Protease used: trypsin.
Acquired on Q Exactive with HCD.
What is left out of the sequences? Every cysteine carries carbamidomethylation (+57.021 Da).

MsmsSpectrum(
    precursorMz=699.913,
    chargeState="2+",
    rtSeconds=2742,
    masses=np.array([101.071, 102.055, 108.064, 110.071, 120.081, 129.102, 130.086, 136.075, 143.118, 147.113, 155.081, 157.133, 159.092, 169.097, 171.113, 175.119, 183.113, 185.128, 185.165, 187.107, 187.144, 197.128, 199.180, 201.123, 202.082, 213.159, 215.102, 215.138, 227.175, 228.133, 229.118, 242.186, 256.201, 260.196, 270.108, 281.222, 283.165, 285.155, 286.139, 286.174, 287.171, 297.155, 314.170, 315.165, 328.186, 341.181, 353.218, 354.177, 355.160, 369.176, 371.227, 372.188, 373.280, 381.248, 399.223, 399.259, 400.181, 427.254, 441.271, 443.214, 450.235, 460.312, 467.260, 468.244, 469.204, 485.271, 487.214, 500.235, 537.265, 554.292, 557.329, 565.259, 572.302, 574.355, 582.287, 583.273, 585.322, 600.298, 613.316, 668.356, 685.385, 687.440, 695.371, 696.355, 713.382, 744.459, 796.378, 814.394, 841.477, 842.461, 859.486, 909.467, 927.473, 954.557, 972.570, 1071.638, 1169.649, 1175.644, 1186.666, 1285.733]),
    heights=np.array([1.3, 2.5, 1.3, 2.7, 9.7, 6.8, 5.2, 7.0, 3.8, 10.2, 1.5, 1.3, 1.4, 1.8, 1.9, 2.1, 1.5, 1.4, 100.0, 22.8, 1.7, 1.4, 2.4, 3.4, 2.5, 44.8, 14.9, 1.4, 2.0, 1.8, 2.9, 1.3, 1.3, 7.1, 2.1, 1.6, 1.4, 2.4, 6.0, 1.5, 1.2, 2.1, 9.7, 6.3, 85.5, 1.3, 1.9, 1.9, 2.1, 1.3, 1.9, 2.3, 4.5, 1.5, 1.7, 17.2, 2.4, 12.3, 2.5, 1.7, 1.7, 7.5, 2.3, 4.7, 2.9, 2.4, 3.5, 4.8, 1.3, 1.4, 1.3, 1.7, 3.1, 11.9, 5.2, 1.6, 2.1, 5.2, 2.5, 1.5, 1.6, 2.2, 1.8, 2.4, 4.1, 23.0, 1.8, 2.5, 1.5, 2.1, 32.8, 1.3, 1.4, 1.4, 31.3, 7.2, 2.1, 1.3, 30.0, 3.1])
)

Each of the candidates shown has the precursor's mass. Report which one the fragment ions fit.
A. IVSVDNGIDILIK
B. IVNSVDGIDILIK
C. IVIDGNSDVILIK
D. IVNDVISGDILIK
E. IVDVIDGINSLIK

Choice E, IVDVIDGINSLIK.

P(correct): 99%
What each peak is: 129.102 = y1-H2O; 130.086 = y1-NH3; 143.118 = int. GI-CO; 147.113 = y1; 171.113 = int. GI; 183.113 = int. SL-H2O; 185.165 = a2; 187.107 = int. VD-CO; 199.180 = int. LI-CO; 201.123 = int. SL; 202.082 = int. NS; 213.159 = b2; 215.102 = int. VD; 227.175 = int. LI; 228.133 = int. IN; 229.118 = int. ID; 242.186 = y2-H2O; 260.196 = y2; 285.155 = int. GIN; 286.139 = int. IDG; 297.155 = int. INS-H2O; 314.170 = int. VDV; 315.165 = int. INS; 328.186 = b3; 372.188 = int. GINS; 373.280 = y3; 399.223 = int. IDGI; 399.259 = a4; 400.181 = int. DGIN; 427.254 = b4; 443.214 = int. DVID; 460.312 = y4; 557.329 = y5-NH3; 574.355 = y5; 585.322 = y11-NH3^2+; 687.440 = y6; 744.459 = y7; 841.477 = y8-H2O; 842.461 = y8-NH3; 859.486 = y8; 954.557 = y9-H2O; 972.570 = y9; 1071.638 = y10; 1169.649 = y11-NH3; 1186.666 = y11; 1285.733 = y12